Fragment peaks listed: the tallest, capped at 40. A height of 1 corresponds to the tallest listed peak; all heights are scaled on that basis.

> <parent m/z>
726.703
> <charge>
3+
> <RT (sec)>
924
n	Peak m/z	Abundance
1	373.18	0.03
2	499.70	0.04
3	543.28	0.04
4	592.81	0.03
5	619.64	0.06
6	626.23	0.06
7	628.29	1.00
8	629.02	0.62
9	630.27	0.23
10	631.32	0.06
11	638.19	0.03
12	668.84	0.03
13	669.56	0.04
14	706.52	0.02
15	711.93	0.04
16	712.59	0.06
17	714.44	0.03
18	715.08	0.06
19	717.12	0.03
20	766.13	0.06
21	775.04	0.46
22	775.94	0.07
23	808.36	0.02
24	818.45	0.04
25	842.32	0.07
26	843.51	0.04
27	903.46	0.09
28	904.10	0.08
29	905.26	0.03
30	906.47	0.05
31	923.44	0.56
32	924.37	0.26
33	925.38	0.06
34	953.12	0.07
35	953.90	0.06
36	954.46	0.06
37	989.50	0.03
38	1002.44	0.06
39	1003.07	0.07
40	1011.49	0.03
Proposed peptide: RDGTLPPADAGERPDQEVVR
Confidence: 0.99
Close rivals: none
Modified residues: none; Theoretical neutral mass: 2177.0825 Da; Backbone bonds with an ion: 9 of 19; From protein: Cobalamin biosynthesis (cobH, Q9HPN0); Residues: 52-71; Taxon: Halobacterium salinarum; Measured neutral mass: 2177.087 Da; Residues the ladder does not order: D2-L5, P6-A8, G11-R13, P14-D15, Q16-E17, V19-R20
Fragment matches:
b5: 543.28
y10 2+: 592.81
y11 2+: 628.29
y5: 630.27
y5 iso1: 631.32
b15 2+: 775.04
b8: 808.36
y15 2+: 818.45
y7: 842.32
y7 iso1: 843.51
b17 2+: 903.46
b9: 923.44
b9 iso1: 924.37
b18 2+: 953.12
y19 2+: 1011.49

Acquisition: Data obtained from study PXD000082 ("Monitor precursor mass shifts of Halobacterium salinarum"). Organisms in this study: Halobacterium salinarum and Homo sapiens. Cleaved with trypsin. Instrument and fragmentation method: LTQ Orbitrap, CID. Fragment m/z values are accurate only to about 0.5.